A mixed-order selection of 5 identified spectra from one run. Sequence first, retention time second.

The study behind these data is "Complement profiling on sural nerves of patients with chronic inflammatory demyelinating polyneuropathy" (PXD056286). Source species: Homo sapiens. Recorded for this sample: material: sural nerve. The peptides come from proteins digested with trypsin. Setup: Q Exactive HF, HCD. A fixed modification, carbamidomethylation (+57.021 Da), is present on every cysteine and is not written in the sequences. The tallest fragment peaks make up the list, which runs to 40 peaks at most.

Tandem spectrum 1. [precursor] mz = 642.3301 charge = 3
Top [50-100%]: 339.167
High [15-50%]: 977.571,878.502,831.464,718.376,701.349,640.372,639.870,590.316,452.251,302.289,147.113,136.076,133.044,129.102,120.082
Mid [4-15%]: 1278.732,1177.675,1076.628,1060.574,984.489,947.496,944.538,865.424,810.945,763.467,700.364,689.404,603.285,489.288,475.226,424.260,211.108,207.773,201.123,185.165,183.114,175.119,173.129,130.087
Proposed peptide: SGCNEVTTVVDVKEIFK
Assignment confidence: 0.99
Fragment assignments: imm F (120.08) | y1-H2O (129.10) | y1-NH3 (130.09) | imm C(cam) (133.04) | y1 (147.11) | y8 2+ (489.29) | y11 2+ (639.87) | y11 2+ isotope (640.37) | y12 2+ (689.40) | y6 (763.47) | y14 2+ (810.95) | y7 (878.50) | y8 (977.57) | y9 (1076.63) | y10 (1177.68) | y11 (1278.73)
RT: 58.6 min

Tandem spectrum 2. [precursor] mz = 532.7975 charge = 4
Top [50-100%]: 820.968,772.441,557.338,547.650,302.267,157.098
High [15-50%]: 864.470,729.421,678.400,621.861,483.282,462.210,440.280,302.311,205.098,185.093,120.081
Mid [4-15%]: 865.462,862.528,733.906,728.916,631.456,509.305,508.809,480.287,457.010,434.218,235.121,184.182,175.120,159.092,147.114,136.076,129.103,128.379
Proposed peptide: FGVPSPSTLEPHPRPLLQR
Assignment confidence: 0.99
Fragment assignments: imm F (120.08) | internal-GV-CO (129.10) | internal-GV (157.10) | y1 (175.12) | internal-PS (185.09) | b2 (205.10) | internal-PH (235.12) | y7 2+ (440.28) | y16 4+ (457.01) | y8 2+ (508.81) | y14 3+ (547.65) | y9 2+ (557.34) | y10 2+ (621.86) | y11 2+ (678.40) | y13 2+ (772.44) | y14 2+ (820.97) | y7-NH3 (862.53)
RT: 47.6 min

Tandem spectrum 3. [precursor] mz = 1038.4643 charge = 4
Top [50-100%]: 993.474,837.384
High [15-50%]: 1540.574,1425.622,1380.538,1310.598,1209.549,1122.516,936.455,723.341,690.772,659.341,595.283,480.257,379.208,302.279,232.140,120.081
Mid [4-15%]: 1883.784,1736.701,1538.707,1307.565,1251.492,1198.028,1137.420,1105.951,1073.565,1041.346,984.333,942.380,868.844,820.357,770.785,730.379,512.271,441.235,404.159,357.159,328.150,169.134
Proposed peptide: DKCPCCYGPLECPVFPTELAFALDTSEGVNQDTFGR
Assignment confidence: 0.98
Fragment assignments: imm F (120.08) | y2 (232.14) | internal-PTE (328.15) | internal-CPV (357.16) | y3 (379.21) | b3 (404.16) | internal-PTEL (441.24) | y4 (480.26) | internal-PTELA (512.27) | y5 (595.28) | internal-PTELAF (659.34) | b11 2+ (690.77) | y6 (723.34) | b12 2+ (770.79) | y7-NH3 (820.36) | y7 (837.38) | b14 2+ (868.84) | y8 (936.46) | b15 2+ (942.38) | b7 (984.33) | y9 (993.47) | b8 (1041.35) | b18 2+ (1105.95) | y10 (1122.52) | y11 (1209.55) | b10 (1251.49) | y12 (1310.60) | b11 (1380.54) | y13 (1425.62) | y14 (1538.71) | b12 (1540.57) | b14 (1736.70)
RT: 106.0 min

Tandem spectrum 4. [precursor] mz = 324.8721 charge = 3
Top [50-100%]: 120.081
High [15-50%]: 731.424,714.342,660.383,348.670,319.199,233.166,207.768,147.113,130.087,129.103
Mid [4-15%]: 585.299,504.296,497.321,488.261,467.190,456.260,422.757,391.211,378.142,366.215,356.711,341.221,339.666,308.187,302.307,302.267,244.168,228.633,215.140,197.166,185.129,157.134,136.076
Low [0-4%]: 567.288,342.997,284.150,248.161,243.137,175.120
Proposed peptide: KLAYRPPK
Assignment confidence: 0.99
Fragment assignments: y1-H2O (129.10) | y1-NH3 (130.09) | imm Y (136.08) | y1 (147.11) | y2 (244.17) | b5-NH3 2+ (308.19) | precursor-NH3 3+ (319.20) | y3 (341.22) | b6-NH3 2+ (356.71) | y6 2+ (366.22) | internal-AYR (391.21) | y7 2+ (422.76) | internal-AYRP (488.26) | y4 (497.32) | internal-LAYR (504.30) | y5 (660.38) | y6 (731.42)
RT: 3.9 min

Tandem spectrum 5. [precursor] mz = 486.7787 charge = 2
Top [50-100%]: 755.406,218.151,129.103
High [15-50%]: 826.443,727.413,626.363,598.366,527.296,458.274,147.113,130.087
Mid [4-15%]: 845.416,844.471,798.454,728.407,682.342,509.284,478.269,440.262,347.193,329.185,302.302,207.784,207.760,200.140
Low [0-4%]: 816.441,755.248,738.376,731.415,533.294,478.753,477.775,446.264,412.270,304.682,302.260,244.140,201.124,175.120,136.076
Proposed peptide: RSPVSVEAK
Assignment confidence: 0.99
Fragment assignments: y1-H2O (129.10) | y1-NH3 (130.09) | y1 (147.11) | y2-H2O (200.14) | y2-NH3 (201.12) | y2 (218.15) | b2 (244.14) | b6-H2O 2+ (304.68) | y3-H2O (329.19) | y3 (347.19) | a4 (412.27) | b4 (440.26) | y4 (446.26) | precursor-H2O 2+ (477.78) | precursor-NH3 2+ (478.27) | b5-H2O (509.28) | b5 (527.30) | y5 (533.29) | a6 (598.37) | b6 (626.36) | a7 (727.41) | b7-NH3 (738.38) | b7 (755.41) | y8 (816.44) | b8 (826.44)
RT: 3.8 min